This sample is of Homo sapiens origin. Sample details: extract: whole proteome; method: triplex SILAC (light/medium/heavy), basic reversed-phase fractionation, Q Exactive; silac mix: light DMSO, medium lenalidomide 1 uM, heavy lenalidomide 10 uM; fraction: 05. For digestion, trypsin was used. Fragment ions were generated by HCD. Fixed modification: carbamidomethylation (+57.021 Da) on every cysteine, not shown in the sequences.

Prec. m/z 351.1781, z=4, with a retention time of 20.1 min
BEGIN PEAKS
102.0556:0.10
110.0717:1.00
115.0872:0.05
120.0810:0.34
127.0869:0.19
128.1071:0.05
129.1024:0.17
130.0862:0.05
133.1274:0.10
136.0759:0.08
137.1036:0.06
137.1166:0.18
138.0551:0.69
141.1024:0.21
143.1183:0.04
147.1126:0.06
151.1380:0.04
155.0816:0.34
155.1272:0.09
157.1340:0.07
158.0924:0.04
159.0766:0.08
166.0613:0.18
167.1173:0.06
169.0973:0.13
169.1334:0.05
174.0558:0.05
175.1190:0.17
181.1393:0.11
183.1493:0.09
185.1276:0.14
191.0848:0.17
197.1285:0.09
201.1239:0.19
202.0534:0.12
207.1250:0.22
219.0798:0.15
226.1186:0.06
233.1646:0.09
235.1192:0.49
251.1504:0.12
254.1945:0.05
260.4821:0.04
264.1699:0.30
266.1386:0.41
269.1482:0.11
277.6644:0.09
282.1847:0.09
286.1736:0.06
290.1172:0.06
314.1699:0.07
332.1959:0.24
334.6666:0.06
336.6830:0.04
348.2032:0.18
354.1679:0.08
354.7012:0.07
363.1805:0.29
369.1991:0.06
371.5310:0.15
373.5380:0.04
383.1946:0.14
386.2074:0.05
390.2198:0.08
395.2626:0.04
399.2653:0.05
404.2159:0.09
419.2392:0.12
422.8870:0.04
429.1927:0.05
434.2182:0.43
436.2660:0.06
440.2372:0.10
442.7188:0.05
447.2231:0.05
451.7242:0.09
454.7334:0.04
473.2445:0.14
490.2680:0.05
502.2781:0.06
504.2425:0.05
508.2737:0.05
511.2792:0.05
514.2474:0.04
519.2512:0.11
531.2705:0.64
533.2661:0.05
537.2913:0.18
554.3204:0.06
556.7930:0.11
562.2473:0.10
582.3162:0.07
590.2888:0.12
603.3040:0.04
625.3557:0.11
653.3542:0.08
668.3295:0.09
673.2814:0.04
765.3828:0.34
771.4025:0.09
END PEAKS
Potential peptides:
* AM[+15.9949]APLHPHPAGMR	0.99
Modified residues: oxidation on M2; Chemical formula: C60H96N20O15S2; Calculated mass: 1400.6805 Da; Error: +2.0 ppm; Explained intensity: 39%; Bond coverage: 9 of 12; Source protein: Polymerase delta-interacting protein 3 (POLDIP3, Q9BY77); Protein positions: 156-168; Protein's organism: Homo sapiens
Matched peaks:
imm H	110.0717
b2-CH4SO	155.0816
y1-NH3	158.0924
y1	175.1190
a2	191.0848
b2	219.0798
b3-CH4SO	226.1186
y5 2+	266.1386
b3	290.1172
y6 2+	334.6666
internal PLH	348.2032
y3	363.1805
y10 3+	371.5310
y7 2+	383.1946
internal APLH	419.2392
y4	434.2182
y8 2+	451.7242
y5-NH3	514.2474
y5	531.2705
y10 2+	556.7930
internal PLHPH	582.3162
y6	668.3295
y7	765.3828